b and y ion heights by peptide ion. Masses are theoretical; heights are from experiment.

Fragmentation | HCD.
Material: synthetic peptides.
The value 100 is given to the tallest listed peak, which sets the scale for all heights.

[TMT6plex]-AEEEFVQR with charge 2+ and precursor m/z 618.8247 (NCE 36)
<peaks>
* 175.119/50 (y1+)
* 301.207/13 (b1+)
* 303.178/5 (y2+)
* 402.246/8 (y3+)
* 430.250/13 (b2+)
* 549.314/26 (y4+)
* 559.292/26 (b3+)
* 678.357/16 (y5+)
* 688.335/97 (b4+)
* 807.400/42 (y6+)
* 835.404/100 (b5+)
* 934.472/42 (b6+)
* 936.442/21 (y7+)
* 1062.531/29 (b7+)
</peaks>

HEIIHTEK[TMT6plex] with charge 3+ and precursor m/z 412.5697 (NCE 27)
<peaks>
* 267.109/39 (b2+)
* 303.687/14 (y3++)
* 315.672/65 (b5++)
* 366.195/27 (b6++)
* 372.216/41 (y4++)
* 376.276/62 (y1+)
* 380.193/31 (b3+)
* 430.717/14 (b7++)
* 485.300/21 (y6++)
* 493.277/64 (b4+)
* 505.318/61 (y2+)
* 549.821/53 (y7++)
* 606.366/100 (y3+)
* 630.336/8 (b5+)
* 743.425/8 (y4+)
</peaks>

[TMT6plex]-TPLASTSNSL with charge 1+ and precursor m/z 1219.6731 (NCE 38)
<peaks>
* 219.134/2 (y2+)
* 331.218/100 (b1+)
* 333.177/1 (y3+)
* 428.271/4 (b2+)
* 541.355/46 (b3+)
* 608.289/1 (y6+)
* 612.392/33 (b4+)
* 699.424/17 (b5+)
* 800.472/5 (b6+)
* 887.504/4 (b7+)
* 889.463/3 (y9+)
* 1001.547/4 (b8+)
* 1088.578/1 (b9+)
</peaks>

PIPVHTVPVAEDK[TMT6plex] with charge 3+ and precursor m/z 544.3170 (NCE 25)
<peaks>
* 211.144/5 (b2+)
* 310.676/1 (y3++)
* 323.190/2 (b6++)
* 346.195/1 (y4++)
* 372.724/2 (b7++)
* 376.276/4 (y1+)
* 407.265/1 (b4+)
* 421.250/1 (b8++)
* 444.255/14 (y6++)
* 470.784/1 (b9++)
* 491.303/6 (y2+)
* 493.790/1 (y7++)
* 506.303/2 (b10++)
* 544.313/100 (y8++)
* 612.843/1 (y9++)
* 620.345/5 (y3+)
* 645.372/1 (b6+)
* 691.382/7 (y4+)
* 710.904/13 (y11++)
* 744.440/5 (b7+)
* 767.446/1 (y12++)
* 790.451/1 (y5+)
* 887.504/8 (y6+)
* 940.561/1 (b9+)
* 986.572/1 (y7+)
* 1011.599/1 (b10+)
* 1087.620/1 (y8+)
</peaks>